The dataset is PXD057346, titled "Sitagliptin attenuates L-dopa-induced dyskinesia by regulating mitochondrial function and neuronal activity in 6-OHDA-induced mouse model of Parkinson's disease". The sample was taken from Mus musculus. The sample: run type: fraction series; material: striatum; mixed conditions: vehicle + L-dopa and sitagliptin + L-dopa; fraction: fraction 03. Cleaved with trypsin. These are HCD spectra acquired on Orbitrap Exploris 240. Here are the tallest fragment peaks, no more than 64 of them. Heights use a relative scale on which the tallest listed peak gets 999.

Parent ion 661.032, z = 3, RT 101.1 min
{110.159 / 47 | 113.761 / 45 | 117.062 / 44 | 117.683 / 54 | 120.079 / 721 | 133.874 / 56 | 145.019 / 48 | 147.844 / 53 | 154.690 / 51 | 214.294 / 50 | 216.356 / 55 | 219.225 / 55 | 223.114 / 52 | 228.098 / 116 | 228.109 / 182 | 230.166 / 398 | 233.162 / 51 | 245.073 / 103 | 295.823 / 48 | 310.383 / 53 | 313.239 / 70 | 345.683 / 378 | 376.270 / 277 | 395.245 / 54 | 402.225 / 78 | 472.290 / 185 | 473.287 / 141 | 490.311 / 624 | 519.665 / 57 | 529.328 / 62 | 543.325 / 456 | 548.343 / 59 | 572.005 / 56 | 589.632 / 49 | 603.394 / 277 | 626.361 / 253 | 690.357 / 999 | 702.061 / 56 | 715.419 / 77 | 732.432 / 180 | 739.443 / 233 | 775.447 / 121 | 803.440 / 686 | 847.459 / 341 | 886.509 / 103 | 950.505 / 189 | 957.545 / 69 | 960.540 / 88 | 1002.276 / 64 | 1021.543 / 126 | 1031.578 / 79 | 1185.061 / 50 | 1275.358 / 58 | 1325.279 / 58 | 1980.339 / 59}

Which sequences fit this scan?
1. (+229.16)-LEAM(+15.99)LFAIDEINK(+229.16) - confident, 99%

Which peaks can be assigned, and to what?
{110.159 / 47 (?) | 113.761 / 45 (?) | 117.062 / 44 (?) | 117.683 / 54 (?) | 120.079 / 721 (F immonium) | 133.874 / 56 (?) | 145.019 / 48 (?) | 147.844 / 53 (?) | 154.690 / 51 (?) | 214.294 / 50 (?) | 216.356 / 55 (?) | 219.225 / 55 (?) | 223.114 / 52 (?) | 228.098 / 116 (?) | 228.109 / 182 (?) | 230.166 / 398 (whole tag) | 233.162 / 51 (?) | 245.073 / 103 (int DE) | 295.823 / 48 (?) | 310.383 / 53 (?) | 313.239 / 70 (?) | 345.683 / 378 (?) | 376.270 / 277 (y1) | 395.245 / 54 (?) | 402.225 / 78 (?) | 472.290 / 185 (b2) | 473.287 / 141 (y2-17) | 490.311 / 624 (y2) | 519.665 / 57 (?) | 529.328 / 62 (?) | 543.325 / 456 (b3) | 548.343 / 59 (?) | 572.005 / 56 (?) | 589.632 / 49 (?) | 603.394 / 277 (y3) | 626.361 / 253 (b4-64) | 690.357 / 999 (b4) | 702.061 / 56 (?) | 715.419 / 77 (?) | 732.432 / 180 (y4) | 739.443 / 233 (b5-64) | 775.447 / 121 (a5) | 803.440 / 686 (b5) | 847.459 / 341 (y5) | 886.509 / 103 (b6-64) | 950.505 / 189 (b6) | 957.545 / 69 (b7-64) | 960.540 / 88 (y6) | 1002.276 / 64 (?) | 1021.543 / 126 (b7) | 1031.578 / 79 (y7) | 1185.061 / 50 (?) | 1275.358 / 58 (?) | 1325.279 / 58 (?) | 1980.339 / 59 (?)}